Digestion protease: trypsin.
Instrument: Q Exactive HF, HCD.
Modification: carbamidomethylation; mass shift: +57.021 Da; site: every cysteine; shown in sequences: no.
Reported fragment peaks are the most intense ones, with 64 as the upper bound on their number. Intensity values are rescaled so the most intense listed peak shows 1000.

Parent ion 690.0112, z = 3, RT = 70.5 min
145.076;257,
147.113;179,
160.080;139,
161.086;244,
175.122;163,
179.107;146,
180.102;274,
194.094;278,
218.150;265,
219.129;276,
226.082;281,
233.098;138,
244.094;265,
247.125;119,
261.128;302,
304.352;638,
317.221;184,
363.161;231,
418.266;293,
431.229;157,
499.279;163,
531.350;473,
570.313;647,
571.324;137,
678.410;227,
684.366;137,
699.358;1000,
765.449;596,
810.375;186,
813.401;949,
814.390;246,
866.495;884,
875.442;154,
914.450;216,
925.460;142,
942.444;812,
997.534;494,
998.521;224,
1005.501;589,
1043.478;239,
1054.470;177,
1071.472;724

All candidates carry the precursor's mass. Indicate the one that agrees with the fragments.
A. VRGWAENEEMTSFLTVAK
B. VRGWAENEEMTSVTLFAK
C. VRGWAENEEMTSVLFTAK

A.

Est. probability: 99%
Fragment ions:
  147.113 y1
  218.150 y2
  317.221 y3
  418.266 y4
  531.350 y5
  678.410 y6
  765.449 y7
  866.495 y8
  997.534 y9
  499.279 b4
  570.313 b5
  699.358 b6
  813.401 b7
  942.444 b8
  1071.472 b9
  1054.470 b9-NH3
  914.450 a8
  226.082 EN-H2O internal
  244.094 EN internal